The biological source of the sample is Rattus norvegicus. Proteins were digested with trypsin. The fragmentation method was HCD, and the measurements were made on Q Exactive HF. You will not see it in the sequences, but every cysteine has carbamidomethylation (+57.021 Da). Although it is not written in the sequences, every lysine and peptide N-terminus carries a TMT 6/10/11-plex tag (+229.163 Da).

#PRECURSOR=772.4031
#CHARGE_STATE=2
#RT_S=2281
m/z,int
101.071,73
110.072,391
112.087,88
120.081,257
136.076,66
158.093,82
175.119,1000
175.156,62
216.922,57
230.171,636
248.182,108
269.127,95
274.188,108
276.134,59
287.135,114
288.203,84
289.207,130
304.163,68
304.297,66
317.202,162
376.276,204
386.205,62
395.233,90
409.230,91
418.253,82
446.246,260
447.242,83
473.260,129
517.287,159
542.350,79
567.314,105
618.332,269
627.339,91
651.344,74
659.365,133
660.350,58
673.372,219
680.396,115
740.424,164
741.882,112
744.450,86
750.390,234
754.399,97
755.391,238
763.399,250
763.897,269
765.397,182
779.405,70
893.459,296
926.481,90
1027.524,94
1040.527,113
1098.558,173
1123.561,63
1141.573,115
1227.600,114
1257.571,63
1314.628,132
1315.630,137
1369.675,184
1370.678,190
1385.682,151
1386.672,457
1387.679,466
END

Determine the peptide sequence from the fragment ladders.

The precursor is at m/z 772.4031, its charge is 2+, and its neutral mass is 1542.792 Da.

y series from the C-terminal end, starting value H2O + H+ (19.018):
y1 175.119: +156.101 = R
y2 304.163: +129.044 = E
y? 651.344: +347.181 = a gap, not read here
y? 779.405: +128.061 = Q
y? 926.481: +147.076 = F
y? 1027.524: +101.043 = T
y? 1098.558: +71.034 = A
y? 1227.600: +129.042 = E
From the last y ion to the whole peptide (MH+): 316.20 = S with the terminal +229.16

Start at 1.007 (a proton) and follow the b series from the N-terminus:
b1 317.202: +316.195 = S with the terminal +229.16
b2 446.246: +129.044 = E
b3 517.287: +71.041 = A
b4 618.332: +101.045 = T
b5 765.397: +147.065 = F
b6 893.459: +128.062 = Q
b7 1040.527: +147.068 = F
b8 1141.573: +101.046 = T
b10 1369.675: +228.102 = a gap (could be D + L/I, or E + V, or M + P, or N + N, in either order)
Gap between the last b ion and the whole peptide (MH+, less water): 156.11 = R

The complement of y 304.163 lies 99.07 from b 1141.573: V

Peptide match SEATFQFTVER; calc. mass 1542.788 Da.

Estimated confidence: near certain
Fragment ions:
y1: 175.119
tag ion: 230.171
b6: 893.459
prec-NH3++: 763.897
b4: 618.332
b2: 446.246
Imm-F: 120.081
prec-H2O++: 763.399
b10 iso1: 1370.678
b10: 1369.675
b5: 765.397
y9: 1098.558
b1: 317.202
b3: 517.287
a1: 289.207
b8: 1141.573
y2-NH3: 287.135
y10: 1227.600
b7: 1040.527
y8: 1027.524
y7: 926.481
Imm-R-NH3: 112.087
y1-NH3: 158.093
a2: 418.253
y5: 651.344
Imm-Q: 101.071
y6: 779.405
y2: 304.163
b8-H2O: 1123.561
y3-NH3: 386.205
internal-FQ: 276.134